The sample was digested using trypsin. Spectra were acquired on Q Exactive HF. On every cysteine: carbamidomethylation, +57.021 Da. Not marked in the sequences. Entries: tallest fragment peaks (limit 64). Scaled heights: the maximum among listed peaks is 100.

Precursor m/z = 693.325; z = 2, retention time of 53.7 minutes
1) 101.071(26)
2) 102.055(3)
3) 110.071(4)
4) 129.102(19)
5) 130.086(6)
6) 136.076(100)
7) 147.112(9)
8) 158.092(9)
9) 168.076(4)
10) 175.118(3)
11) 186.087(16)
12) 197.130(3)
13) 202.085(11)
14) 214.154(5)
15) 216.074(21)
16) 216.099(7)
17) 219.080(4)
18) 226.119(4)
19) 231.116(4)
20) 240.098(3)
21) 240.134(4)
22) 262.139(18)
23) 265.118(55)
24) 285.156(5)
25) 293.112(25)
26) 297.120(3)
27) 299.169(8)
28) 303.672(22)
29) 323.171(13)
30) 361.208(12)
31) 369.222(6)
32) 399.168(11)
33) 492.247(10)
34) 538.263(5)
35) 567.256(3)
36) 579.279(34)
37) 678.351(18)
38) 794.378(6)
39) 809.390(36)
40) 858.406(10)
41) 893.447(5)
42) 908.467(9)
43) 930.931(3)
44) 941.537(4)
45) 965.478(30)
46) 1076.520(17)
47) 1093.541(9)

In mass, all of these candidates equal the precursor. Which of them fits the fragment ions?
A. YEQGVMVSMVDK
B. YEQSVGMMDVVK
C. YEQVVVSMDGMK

A, YEQGVMVSMVDK. The b and y ions that match come to 11 for A, 4 for B and 4 for C.

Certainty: 99%
Fragment assignments: y1 (147.112), y2 (262.139), y3 (361.208), y4 (492.247), y5 (579.279), y6 (678.351), y7 (809.390), y8 (908.467), y9 (965.478), y10 (1093.541), b2 (293.112), y1-H2O (129.102), y1-NH3 (130.086), y10-NH3 (1076.520), y10-H2O²⁺ (538.263), a2 (265.118), QG-CO internal (158.092), QG internal (186.087), SM internal (219.080), VM internal (231.116), QGV internal (285.156), immonium Q (101.071), immonium E (102.055), immonium Y (136.076)